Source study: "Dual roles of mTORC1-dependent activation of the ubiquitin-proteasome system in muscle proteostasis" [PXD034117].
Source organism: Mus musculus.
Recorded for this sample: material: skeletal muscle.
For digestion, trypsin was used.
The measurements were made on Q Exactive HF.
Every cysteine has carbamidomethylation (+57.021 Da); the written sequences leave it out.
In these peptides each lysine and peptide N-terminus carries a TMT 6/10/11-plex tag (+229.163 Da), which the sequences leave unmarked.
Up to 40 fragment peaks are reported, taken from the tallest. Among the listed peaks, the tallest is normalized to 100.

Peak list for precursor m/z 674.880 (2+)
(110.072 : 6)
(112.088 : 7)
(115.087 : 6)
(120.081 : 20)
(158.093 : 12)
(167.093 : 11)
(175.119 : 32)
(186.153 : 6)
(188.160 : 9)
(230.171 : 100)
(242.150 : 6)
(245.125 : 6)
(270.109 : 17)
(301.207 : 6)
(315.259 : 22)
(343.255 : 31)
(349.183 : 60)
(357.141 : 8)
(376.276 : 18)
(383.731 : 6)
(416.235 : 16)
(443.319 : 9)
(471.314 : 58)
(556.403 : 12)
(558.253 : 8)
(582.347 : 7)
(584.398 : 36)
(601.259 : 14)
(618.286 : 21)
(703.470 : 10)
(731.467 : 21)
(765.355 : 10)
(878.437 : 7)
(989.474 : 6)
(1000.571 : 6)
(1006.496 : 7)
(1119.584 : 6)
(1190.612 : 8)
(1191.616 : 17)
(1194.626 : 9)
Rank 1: LQLFPGDSSR [99%]
Elemental formula: C57[13C]4H98N15[15N]O18 | Calculated mass: 1347.7350 Da | Bonds covered: 6 of 9 | Protein: Fibronectin type III and SPRY domain-containing protein 2 (Fsd2, Q8BZ52) | Position in protein: 34-43 | Order not fixed by the main ion series: P5-D7
Interpreted peaks:
y1: 175.119
y3: 349.183
y6: 618.286
y7: 765.355
y8: 878.437
y9: 1006.496
b1: 343.255
b2: 471.314
b3: 584.398
b4: 731.467
b7: 1000.571
y1-NH3: 158.093
y2-NH3: 245.125
y6-NH3: 601.259
y9-NH3: 989.474
a1: 315.259
a2: 443.319
a3: 556.403
a4: 703.470
internal-QL: 242.150
internal-PGD: 270.109
internal-PGDS: 357.141
immonium R-NH3: 112.088
immonium F: 120.081
cleaved tag: 230.171